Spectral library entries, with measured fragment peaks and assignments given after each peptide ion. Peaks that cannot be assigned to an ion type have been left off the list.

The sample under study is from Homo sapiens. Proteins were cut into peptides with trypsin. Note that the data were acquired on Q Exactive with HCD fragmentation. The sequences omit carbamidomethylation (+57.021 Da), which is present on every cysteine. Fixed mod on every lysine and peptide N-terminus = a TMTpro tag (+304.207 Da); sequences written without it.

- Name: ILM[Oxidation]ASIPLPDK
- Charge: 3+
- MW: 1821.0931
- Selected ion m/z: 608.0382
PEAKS
183.149 / 60 (IP-CO internal)
185.092 / 13 (PD-CO internal)
211.144 / 18 (IP internal)
213.087 / 7 (PD internal)
305.214 / 25 (intact tag)
332.203 / 42 (y3 2+)
390.303 / 22 (a1)
418.298 / 69 (b1)
451.320 / 100 (y1)
531.383 / 99 (b2)
566.347 / 39 (y2)
614.420 / 11 (b3-CH4SO)
663.400 / 99 (y3)
678.418 / 23 (b3)
685.458 / 8 (b4-CH4SO)
749.455 / 15 (b4)
772.489 / 16 (b5-CH4SO)
776.485 / 6 (y4)
818.476 / 27 (b5-H2O)
836.487 / 23 (b5)
873.536 / 17 (y5)
931.561 / 6 (b6-H2O)
949.571 / 5 (b6)
END
Confidence in the match: 99%

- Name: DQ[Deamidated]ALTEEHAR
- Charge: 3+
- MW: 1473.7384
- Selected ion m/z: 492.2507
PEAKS
102.055 / 12 (immonium E)
110.072 / 100 (immonium H)
112.087 / 2 (immonium R-NH3)
175.119 / 9 (y1)
181.109 / 2 (HA-CO internal)
192.111 / 2 (y3 2+)
203.103 / 2 (TE-CO internal)
209.104 / 6 (HA internal)
231.098 / 3 (TE internal)
246.156 / 5 (y2)
249.098 / 4 (EH-H2O internal)
267.109 / 7 (EH internal)
338.145 / 2 (EHA internal)
366.189 / 3 (y3-NH3)
383.215 / 7 (y3)
512.257 / 8 (y4)
549.283 / 2 (b2)
592.328 / 4 (a3)
620.321 / 3 (b3)
623.287 / 2 (y5-H2O)
641.300 / 6 (y5)
742.348 / 11 (y6)
963.493 / 3 (b6)
END
Confidence in the match: 90%

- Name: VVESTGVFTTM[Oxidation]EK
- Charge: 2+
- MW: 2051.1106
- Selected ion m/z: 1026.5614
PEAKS
120.081 / 4 (immonium F)
258.145 / 2 (TGV internal)
305.214 / 43 (intact tag)
376.288 / 49 (a1)
404.282 / 100 (b1)
451.320 / 39 (y1)
475.356 / 6 (a2)
503.351 / 38 (b2)
562.352 / 3 (y2-H2O)
580.362 / 17 (y2)
604.398 / 5 (a3)
632.393 / 31 (b3)
663.399 / 17 (y3-CH4SO)
691.432 / 3 (a4)
701.416 / 3 (b4-H2O)
719.425 / 15 (b4)
727.398 / 4 (y3)
764.447 / 15 (y4-CH4SO)
792.481 / 3 (a5)
802.463 / 5 (b5-H2O)
820.473 / 10 (b5)
828.444 / 5 (y4)
859.485 / 5 (b6-H2O)
865.495 / 13 (y5-CH4SO)
877.494 / 23 (b6)
929.492 / 4 (y5)
948.568 / 11 (a7)
976.563 / 25 (b7)
994.562 / 13 (precursor-CH4SO 2+)
1012.563 / 15 (y6-CH4SO)
1076.562 / 4 (y6)
1095.637 / 3 (a8)
1111.635 / 2 (y7-CH4SO)
1123.631 / 12 (b8)
1168.654 / 6 (y8-CH4SO)
1224.681 / 5 (b9)
1269.701 / 3 (y9-CH4SO)
1356.734 / 4 (y10-CH4SO)
1485.775 / 3 (y11-CH4SO)
1584.842 / 4 (y12-CH4SO)
END
Confidence in the match: 99%

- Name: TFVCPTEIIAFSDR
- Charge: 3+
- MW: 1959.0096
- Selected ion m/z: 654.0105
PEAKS
102.055 / 8 (immonium E)
112.087 / 5 (immonium R-NH3)
120.081 / 29 (immonium F)
158.092 / 11 (y1-NH3)
171.113 / 16 (PT-CO internal)
175.119 / 57 (y1)
181.097 / 30 (PT-H2O internal)
185.128 / 6 (IA internal)
191.118 / 5 (AF-CO internal)
199.108 / 13 (PT internal)
199.180 / 6 (II-CO internal)
213.087 / 4 (TE-H2O internal)
215.139 / 6 (EI-CO internal)
219.113 / 5 (AF internal)
227.175 / 5 (II internal)
231.098 / 5 (TE internal)
243.134 / 4 (EI internal)
273.119 / 8 (y2-NH3)
290.146 / 5 (y2)
305.214 / 7 (intact tag)
310.139 / 21 (PTE-H2O internal)
328.150 / 17 (PTE internal)
341.128 / 12 (CPT-H2O internal)
359.138 / 4 (CPT internal)
360.152 / 11 (y3-NH3)
377.178 / 10 (y3)
378.267 / 4 (a1)
406.262 / 44 (b1)
441.234 / 8 (PTEI internal)
507.219 / 6 (y4-NH3)
524.246 / 23 (y4)
525.336 / 16 (a2)
535.320 / 11 (b2-H2O)
553.330 / 100 (b2)
595.283 / 44 (y5)
624.404 / 23 (a3)
652.399 / 87 (b3)
708.367 / 44 (y6)
784.434 / 14 (a4)
812.429 / 46 (b4)
821.451 / 26 (y7)
932.484 / 5 (y8-H2O)
950.494 / 17 (y8)
1051.542 / 11 (y9)
1130.584 / 5 (y10-H2O)
1139.572 / 4 (b7)
1148.594 / 20 (y10)
END
Confidence in the match: 99%

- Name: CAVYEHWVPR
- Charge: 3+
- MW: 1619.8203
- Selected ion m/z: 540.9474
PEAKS
102.055 / 10 (immonium E)
110.072 / 100 (immonium H)
112.087 / 4 (immonium R-NH3)
136.076 / 64 (immonium Y)
158.092 / 6 (y1-NH3)
159.092 / 13 (immonium W)
175.119 / 30 (y1)
249.098 / 9 (EH-H2O internal)
254.161 / 3 (y2-H2O)
255.145 / 33 (y2-NH3)
267.108 / 11 (EH internal)
272.172 / 41 (y2)
296.150 / 6 (HW-CO internal)
305.214 / 6 (intact tag)
324.145 / 13 (HW internal)
347.693 / 8 (y5 2+)
354.213 / 3 (y3-NH3)
371.240 / 25 (y3)
423.214 / 6 (HWV internal)
430.172 / 12 (YEH internal)
435.177 / 4 (EHW-H2O internal)
437.250 / 9 (a1)
453.188 / 9 (EHW internal)
465.245 / 51 (b1)
508.287 / 13 (a2)
532.761 / 3 (b6 2+)
536.282 / 64 (b2)
557.319 / 62 (y4)
607.356 / 11 (a3)
616.250 / 5 (YEHW internal)
635.350 / 54 (b3)
694.378 / 32 (y5)
770.419 / 4 (a4)
798.413 / 15 (b4)
805.408 / 3 (y6-H2O)
823.420 / 15 (y6)
927.456 / 17 (b5)
986.483 / 20 (y7)
1085.552 / 6 (y8)
1156.589 / 8 (y9)
END
Confidence in the match: 99%

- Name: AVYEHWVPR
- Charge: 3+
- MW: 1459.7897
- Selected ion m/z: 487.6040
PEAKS
102.055 / 10 (immonium E)
110.072 / 100 (immonium H)
112.087 / 4 (immonium R-NH3)
136.076 / 43 (immonium Y)
158.092 / 6 (y1-NH3)
159.092 / 12 (immonium W)
175.119 / 24 (y1)
249.098 / 6 (EH-H2O internal)
254.161 / 2 (y2-H2O)
255.145 / 26 (y2-NH3)
258.160 / 5 (WV-CO internal)
267.109 / 6 (EH internal)
272.172 / 30 (y2)
286.155 / 2 (WV internal)
296.151 / 5 (HW-CO internal)
305.214 / 8 (intact tag)
324.145 / 8 (HW internal)
347.693 / 6 (y5 2+)
348.256 / 9 (a1)
354.213 / 2 (y3-NH3)
371.240 / 17 (y3)
376.251 / 43 (b1)
423.214 / 4 (HWV internal)
430.173 / 4 (YEH internal)
435.178 / 2 (EHW-H2O internal)
447.325 / 7 (a2)
452.746 / 4 (b5 2+)
453.188 / 4 (EHW internal)
475.320 / 42 (b2)
557.320 / 38 (y4)
610.388 / 4 (a3)
638.383 / 16 (b3)
694.378 / 15 (y5)
739.430 / 4 (a4)
767.425 / 17 (b4)
805.406 / 2 (y6-H2O)
823.420 / 6 (y6)
986.483 / 7 (y7)
1085.552 / 4 (y8)
END
Confidence in the match: 99%